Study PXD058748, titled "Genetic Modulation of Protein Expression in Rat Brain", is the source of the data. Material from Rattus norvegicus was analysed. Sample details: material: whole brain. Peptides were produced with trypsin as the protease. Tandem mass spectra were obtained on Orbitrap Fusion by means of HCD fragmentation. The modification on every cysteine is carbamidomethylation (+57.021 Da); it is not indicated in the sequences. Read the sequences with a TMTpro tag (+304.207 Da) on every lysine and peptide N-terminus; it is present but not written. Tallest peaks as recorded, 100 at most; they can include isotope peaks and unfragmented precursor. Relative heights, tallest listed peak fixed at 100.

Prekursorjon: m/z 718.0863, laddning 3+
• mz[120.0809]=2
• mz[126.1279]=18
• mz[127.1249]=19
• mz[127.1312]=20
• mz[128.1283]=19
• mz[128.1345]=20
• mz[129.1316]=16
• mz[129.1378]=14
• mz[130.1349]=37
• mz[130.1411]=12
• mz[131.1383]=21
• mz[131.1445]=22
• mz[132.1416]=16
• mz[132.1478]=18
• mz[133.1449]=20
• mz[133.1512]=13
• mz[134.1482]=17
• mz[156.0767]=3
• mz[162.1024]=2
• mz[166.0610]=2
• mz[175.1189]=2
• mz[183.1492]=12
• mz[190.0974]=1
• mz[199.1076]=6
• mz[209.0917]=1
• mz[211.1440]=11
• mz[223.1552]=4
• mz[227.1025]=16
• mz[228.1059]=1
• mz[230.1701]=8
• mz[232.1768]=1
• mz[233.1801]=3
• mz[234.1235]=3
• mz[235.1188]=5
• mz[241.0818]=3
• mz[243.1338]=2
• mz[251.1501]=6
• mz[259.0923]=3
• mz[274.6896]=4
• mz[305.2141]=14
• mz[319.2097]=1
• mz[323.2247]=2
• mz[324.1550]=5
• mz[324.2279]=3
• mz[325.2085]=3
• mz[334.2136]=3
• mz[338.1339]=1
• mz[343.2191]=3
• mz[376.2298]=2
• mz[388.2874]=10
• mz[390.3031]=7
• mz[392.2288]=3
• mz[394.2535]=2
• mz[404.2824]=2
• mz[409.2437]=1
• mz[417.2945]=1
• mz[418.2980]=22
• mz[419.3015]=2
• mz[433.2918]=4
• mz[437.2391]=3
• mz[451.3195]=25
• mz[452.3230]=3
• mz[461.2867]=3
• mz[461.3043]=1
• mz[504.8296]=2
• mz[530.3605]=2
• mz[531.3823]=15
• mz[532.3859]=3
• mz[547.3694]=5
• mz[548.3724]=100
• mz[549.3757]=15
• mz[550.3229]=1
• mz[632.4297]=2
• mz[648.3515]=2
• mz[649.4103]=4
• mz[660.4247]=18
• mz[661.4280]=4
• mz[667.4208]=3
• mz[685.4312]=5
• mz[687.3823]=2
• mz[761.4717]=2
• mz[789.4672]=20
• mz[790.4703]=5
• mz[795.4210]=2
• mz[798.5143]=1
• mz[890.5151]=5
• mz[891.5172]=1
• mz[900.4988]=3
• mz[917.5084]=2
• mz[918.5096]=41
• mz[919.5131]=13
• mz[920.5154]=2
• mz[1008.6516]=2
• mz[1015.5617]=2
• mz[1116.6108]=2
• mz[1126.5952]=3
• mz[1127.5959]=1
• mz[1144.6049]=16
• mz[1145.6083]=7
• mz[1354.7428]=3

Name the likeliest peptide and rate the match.
LLEEEPEPLLHPK
Posterior probability: 99%
Competing matches: n/a

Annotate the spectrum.
y2 548.3724
b5 918.5096
tag reporter 130.1349
y1 451.3195
b1 418.2980
tag reporter 131.1445
tag reporter 131.1383
tag reporter 133.1449
tag reporter 128.1345
tag reporter 127.1312
b4 789.4672
tag reporter 127.1249
tag reporter 128.1283
b3 660.4247
tag reporter 132.1478
tag reporter 126.1279
tag reporter 134.1482
tag reporter 132.1416
EP internal 227.1025
tag reporter 129.1316
b7 1144.6049
b2 531.3823
y2 isotope 549.3757
tag reporter 129.1378
cleaved tag 305.2141
b5 isotope 919.5131
tag reporter 133.1512
tag reporter 130.1411
PL-CO internal 183.1492
PL internal 211.1440
a1 390.3031
b7 isotope 1145.6083
LH internal 251.1501
EP-CO internal 199.1076
b4 isotope 790.4703
HP internal 235.1188
a5 890.5151
y3 685.4312
PEP internal 324.1550
LH-CO internal 223.1552
y2++ 274.6896
b3 isotope 661.4280
y1 isotope 452.3230
y3-H2O 667.4208
PLLH internal 461.2867
PLL internal 324.2279
b7-H2O 1126.5952
PEPL internal 437.2391
y3++ 343.2191
EE internal 259.0923
EE-H2O internal 241.0818
b5-H2O 900.4988
b9 1354.7428
b2 isotope 532.3859
b1 isotope 419.3015
a7 1116.6108
y6 1008.6516
a4 761.4717
y6++ 504.8296
a3 632.4297
PEPLLH internal 687.3823
b6 1015.5617
y2-H2O 530.3605
b5 2nd isotope 920.5154
LE internal 243.1338
a5 isotope 891.5172
b7-H2O isotope 1127.5959
y4 798.5143
EP internal isotope 228.1059
PEPLL internal 550.3229
EP-H2O internal 209.0917

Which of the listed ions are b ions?
b1, b2, b3, b4, b5, b6, b7 and b9.

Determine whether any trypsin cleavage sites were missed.
No missed cleavages.